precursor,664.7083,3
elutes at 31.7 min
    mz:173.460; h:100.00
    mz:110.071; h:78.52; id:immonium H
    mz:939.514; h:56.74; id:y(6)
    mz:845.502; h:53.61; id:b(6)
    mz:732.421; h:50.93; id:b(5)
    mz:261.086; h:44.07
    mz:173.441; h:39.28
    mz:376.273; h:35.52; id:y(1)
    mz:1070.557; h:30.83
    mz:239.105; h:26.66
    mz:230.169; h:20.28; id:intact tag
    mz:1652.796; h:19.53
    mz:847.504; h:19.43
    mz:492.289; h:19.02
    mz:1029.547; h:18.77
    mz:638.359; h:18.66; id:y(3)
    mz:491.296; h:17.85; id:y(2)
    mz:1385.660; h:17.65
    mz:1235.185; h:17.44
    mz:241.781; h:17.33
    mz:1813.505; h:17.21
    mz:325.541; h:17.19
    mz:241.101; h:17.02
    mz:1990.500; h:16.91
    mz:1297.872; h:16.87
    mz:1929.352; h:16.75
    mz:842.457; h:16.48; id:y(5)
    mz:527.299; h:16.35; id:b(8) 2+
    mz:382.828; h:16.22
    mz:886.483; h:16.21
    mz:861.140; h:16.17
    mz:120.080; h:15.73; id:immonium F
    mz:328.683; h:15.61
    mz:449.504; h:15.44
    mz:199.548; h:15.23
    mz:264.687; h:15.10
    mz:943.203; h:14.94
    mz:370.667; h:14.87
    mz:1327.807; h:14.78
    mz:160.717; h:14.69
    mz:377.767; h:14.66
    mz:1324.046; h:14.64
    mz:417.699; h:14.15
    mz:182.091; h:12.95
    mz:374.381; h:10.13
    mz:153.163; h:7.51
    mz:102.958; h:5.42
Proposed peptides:
1. [TMT6plex]-NFALGLHAPGFFDK[TMT6plex], probability 99%
Mods: a TMT 6/10/11-plex tag on the N-terminus and a TMT 6/10/11-plex tag on K14
Molecular formula: C90[13C]8H144N20[15N]2O22
Calculated mass: 1991.1035 Da
Cleavages seen: 7 of 13
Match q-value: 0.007
Measured neutral mass: 1991.103 Da
Order taken from the database: N1-G5, H7-A8, G10-F11

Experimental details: Sample species: Arabidopsis thaliana. Quantitative proteomics of Arabidopsis thaliana seedlings comparing the gr1 mutant with wild type. Samples were TMT 6-plex labelled, pooled and fractionated by high pH reverse-phase HPLC, so each run is one fraction of the mixed sample. Sample details: material: seedling. Proteolysis was carried out with trypsin. Note that the data were acquired on Q Exactive with HCD fragmentation.